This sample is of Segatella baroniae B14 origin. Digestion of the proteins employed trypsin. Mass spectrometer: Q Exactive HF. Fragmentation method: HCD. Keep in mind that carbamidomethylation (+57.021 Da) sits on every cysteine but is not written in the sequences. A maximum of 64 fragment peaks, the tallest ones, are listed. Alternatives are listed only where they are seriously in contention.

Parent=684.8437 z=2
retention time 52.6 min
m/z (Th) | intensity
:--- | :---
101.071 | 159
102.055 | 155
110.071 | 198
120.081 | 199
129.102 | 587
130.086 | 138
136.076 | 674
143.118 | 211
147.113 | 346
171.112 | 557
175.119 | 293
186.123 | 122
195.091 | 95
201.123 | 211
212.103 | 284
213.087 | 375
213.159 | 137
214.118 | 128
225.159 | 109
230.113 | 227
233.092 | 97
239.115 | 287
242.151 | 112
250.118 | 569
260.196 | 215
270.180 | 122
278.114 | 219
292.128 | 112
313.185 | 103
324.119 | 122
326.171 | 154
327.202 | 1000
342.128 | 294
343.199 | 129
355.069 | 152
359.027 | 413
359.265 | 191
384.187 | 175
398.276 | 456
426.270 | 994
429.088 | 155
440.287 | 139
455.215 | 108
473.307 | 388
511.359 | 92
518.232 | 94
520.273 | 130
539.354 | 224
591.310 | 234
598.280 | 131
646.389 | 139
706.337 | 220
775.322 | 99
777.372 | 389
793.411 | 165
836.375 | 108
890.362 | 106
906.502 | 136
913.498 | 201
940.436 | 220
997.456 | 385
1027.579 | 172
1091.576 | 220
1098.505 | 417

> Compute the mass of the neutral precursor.
With 1.00728 as the proton mass, (m/z − 1.00728) × 2 = 1367.673 Da.

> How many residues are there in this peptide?
Peptide length = 12 residues.

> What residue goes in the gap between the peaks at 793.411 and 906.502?
The gap is 113.091, which matches leucine or isoleucine (L/I), residue mass 113.084.

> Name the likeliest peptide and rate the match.
NYGQLM[+15.9949]SAELVK
Chance of being right: 90%
Lower-ranked matches: none

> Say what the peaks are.
147.11  y(1)+ +K
359.27  y(3)+ +LV
793.41  y(7)+
906.50  y(8)+ +L
1091.58  y(10)+ +GQ
278.11  b(2)+ +NY
129.10  y(1)-H2O+
130.09  y(1)-NH3+
1027.58  y(10)-CH4SO+
250.12  a(2)+
101.07  imm(Q)
102.06  imm(E)
136.08  imm(Y)
Probable second peptide in the scan: VAVTGYADAGTGSAK [z=2] - b(2)+ 171.11, b(3)+ 270.18, y(6)+ 520.27, b(6)+ 591.31, y(8)+ 706.34, b(8)+ 777.37, y(10)+ 940.44, y(11)+ 997.46, y(12)+ 1098.51